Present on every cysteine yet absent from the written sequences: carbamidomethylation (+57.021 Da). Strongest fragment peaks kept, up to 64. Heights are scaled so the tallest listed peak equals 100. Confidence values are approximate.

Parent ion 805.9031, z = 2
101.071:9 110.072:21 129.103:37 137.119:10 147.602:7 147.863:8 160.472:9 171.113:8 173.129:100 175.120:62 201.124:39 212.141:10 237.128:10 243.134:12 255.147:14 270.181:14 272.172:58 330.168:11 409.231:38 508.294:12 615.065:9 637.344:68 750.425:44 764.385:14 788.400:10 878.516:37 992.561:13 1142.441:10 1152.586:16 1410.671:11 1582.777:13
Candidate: TVEECNKIEVHPR, 0.99
Mods: only the fixed ones | Calculated mass: 1609.7882 Da | Intensity explained: 76% | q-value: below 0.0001
Peak labels: {"Imm-H": 110.07, "a2": 173.13, "y1": 175.12, "b2": 201.12, "internal IE": 243.13, "y2-NH3": 255.15, "y2": 272.17, "b3": 330.17, "y3": 409.23, "y4": 508.29, "y5": 637.34, "y6": 750.43, "y7": 878.52, "y8": 992.56, "y9": 1152.59, "y11": 1410.67}

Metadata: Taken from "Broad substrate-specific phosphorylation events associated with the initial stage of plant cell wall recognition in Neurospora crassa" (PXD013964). The sample comes from Neurospora crassa. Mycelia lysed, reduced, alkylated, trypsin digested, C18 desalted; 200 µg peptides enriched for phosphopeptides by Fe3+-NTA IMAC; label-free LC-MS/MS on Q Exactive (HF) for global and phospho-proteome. Experimental condition: strain: FGSC 2489; genotype: wild type; medium: Vogel's salts, pre-grown on 2% sucrose; treatment: cellobiose; dose: 0.5%; time: 2 minute. Digest: trypsin.